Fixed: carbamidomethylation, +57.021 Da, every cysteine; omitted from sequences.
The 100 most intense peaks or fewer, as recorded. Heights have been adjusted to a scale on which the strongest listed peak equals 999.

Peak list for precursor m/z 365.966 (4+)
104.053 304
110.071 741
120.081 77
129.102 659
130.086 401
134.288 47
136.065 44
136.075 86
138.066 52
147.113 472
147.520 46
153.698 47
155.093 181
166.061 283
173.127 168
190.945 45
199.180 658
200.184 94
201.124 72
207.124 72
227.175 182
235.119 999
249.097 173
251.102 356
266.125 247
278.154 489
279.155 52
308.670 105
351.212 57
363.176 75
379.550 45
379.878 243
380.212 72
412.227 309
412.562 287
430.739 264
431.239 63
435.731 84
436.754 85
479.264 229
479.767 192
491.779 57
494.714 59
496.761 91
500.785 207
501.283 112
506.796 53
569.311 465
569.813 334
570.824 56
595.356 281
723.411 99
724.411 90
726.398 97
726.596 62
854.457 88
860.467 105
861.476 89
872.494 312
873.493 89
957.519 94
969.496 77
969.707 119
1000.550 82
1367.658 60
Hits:
1) LLPHQPRIVEMK (very strong)
Molecular formula: C66H113N19O16S | Theoretical neutral mass: 1459.8333 Da | Bond coverage: 6 of 11
Ion assignments:
ion	m/z
immonium M	104.05
immonium H	110.07
y1-H2O	129.10
y1-NH3	130.09
y1	147.11
a2	199.18
a2 isotope	200.18
int PH-CO	207.12
b2	227.18
int PH	235.12
int HQ	266.13
y2	278.15
y2 isotope	279.16
int PHQ	363.18
y9^3	379.88
y9^3 isotope	380.21
y10^3	412.23
y10^3 isotope	412.56
y7^2	436.75
y8-H2O^2	491.78
y8^2	500.79
y8^2 isotope	501.28
y9^2	569.31
y9^2 isotope	569.81
int PRIVE	595.36
int PRIVEM	726.40
y7	872.49
y7 isotope	873.49
y8	1000.55

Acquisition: Species: Homo sapiens. Recorded for this sample: method: Q Exactive, LC-MS/MS. The peptides come from proteins digested with trypsin. Acquired with HCD fragmentation.